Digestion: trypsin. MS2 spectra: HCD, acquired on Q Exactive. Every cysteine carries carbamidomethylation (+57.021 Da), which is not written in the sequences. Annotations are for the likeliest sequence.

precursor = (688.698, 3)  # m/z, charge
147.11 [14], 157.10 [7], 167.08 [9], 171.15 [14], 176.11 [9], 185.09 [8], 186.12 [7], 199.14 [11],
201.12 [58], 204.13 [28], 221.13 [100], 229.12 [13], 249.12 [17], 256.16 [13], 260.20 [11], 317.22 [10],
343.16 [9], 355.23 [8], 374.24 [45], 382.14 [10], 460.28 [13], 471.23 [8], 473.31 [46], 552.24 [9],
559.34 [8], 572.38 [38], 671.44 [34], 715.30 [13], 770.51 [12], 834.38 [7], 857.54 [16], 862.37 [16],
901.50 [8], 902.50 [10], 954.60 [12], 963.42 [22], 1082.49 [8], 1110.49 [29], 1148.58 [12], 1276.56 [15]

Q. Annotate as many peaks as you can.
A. 147.11: y1 +K, 204.13: y2 +G, 317.22: y3 +L, 374.24: y4 +G, 473.31: y5 +V, 572.38: y6 +V, 671.44: y7 +V, 770.51: y8 +V, 857.54: y9 +S, 954.60: y10 +P, 249.12: b2 +TF, 963.42: b8, 1110.49: b9 +F, 186.12: y2-H2O, 1276.56: b11-H2O, 221.13: a2, 1082.49: a9, 157.10: int VG, 167.08: int PS-H2O, 171.15: int VV-CO, 185.09: int PS, 199.14: int VV, 256.16: int VVG, 355.23: int VVVG, 382.14: int HQ(+0.98)D, 471.23: int YGLH

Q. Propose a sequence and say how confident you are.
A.
- TFYGLHQ(+0.98)DFPSVVVVGLGK (probable, 90%)

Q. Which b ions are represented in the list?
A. b2, b8 and b9.

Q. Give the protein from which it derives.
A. Cytosol aminopeptidase (Lap3, Q9CPY7), residues 85 to 103.